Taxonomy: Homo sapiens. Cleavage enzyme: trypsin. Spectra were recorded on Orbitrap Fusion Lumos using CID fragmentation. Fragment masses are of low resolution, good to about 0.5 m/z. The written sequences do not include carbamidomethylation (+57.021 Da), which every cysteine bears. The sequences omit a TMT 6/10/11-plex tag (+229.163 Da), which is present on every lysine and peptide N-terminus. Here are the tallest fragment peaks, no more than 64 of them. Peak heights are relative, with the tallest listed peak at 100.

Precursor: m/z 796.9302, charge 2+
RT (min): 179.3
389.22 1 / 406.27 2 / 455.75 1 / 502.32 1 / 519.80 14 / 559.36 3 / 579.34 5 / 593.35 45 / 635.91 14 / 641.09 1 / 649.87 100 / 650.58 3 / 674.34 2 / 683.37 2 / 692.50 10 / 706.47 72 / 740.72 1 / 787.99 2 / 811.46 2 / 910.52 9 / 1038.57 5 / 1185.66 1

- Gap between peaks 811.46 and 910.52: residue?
  The difference is 99.06, which corresponds to valine (V), residue mass 99.07.

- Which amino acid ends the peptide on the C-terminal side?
  Tyrosine, written Y.

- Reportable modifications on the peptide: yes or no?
  None to report.

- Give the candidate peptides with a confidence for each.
  LTDDHVQFLIY
Certainty: 0.99

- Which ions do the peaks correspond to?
  519.80 = b_7^2 | 559.36 = b_3 | 593.35 = b_8^2 | 649.87 = b_9^2 | 674.34 = b_4 | 683.37 = y_5 | 706.47 = b_10^2 | 787.99 = p-18^2 | 811.46 = b_5 | 910.52 = b_6 | 1038.57 = b_7 | 1185.66 = b_8

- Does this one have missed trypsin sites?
  No missed cleavages.

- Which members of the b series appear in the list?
  b3, b4, b5, b6, b7, b8, b9 and b10.

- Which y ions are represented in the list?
  y5.